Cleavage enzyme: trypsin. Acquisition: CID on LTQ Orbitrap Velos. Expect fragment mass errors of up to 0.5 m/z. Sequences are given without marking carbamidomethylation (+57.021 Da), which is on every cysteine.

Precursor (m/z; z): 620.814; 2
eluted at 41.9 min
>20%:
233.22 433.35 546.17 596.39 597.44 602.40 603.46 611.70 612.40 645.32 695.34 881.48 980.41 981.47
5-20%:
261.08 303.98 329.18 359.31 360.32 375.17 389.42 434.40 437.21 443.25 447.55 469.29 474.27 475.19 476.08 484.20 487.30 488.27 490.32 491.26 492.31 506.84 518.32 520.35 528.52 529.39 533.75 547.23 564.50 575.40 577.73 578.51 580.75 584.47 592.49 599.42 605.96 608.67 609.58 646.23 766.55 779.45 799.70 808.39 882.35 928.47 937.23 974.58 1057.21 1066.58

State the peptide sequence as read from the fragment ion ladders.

From precursor m/z 620.814 and charge 2+, the neutral mass comes to 1239.613 Da.

The y-ion series, read from the C-terminus, with a start of 19.018 (water plus a proton):
y2 303.98: +284.96 = a gap that could be E + R, or V + W
y3 433.35: +129.37 = E
y4 596.39: +163.04 = Y
y5 695.34: +98.95 = V
y6 766.55: +71.21 = A
y7 881.48: +114.93 = D
y8 980.41: +98.93 = V
Final y -> MH+: 260.21 = a gap that could be E + M, or F + L/I, or L/I + M(+15.99), or P + Y

Here is the b series, read from the N-terminus and starting from a proton (1.007):
b2 261.08: +260.07 = a gap that could be E + M, or F + L/I, or L/I + M(+15.99), or P + Y
b4 475.19: +214.11 = a gap that could be D + V, or L/I + T
b5 546.17: +70.98 = A
b6 645.32: +99.15 = V
b7 808.39: +163.07 = Y
b9 1066.58: +258.19 = tentatively E + E
Delta (MH+ - H2O - last b): 156.03 = R

The complement of y 303.98 lies 128.93 from b 1066.58: E

Together the steps give [gap 260.07]VDAVYEER, with each open stretch written as its mass.

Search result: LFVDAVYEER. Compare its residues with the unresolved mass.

Gap 260.07 -> LF (260.152)
Its calculated mass is 1239.614 Da, and the precursor gives 1239.613.

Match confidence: 0.99
Identified fragments: y2 303.98, y3 433.35, y4 596.39, y5 695.34, y6 766.55, y7 881.48, y8 980.41, y9++ 564.50, b2 261.08, b4 475.19, b5 546.17, b6 645.32, b7 808.39, b9 1066.58, a2 233.22, a5 518.32, prec-H2O++ 611.70, y3 13C 434.40, b5 13C 547.23, y4 13C 597.44, b6 13C 646.23, y7 13C 882.35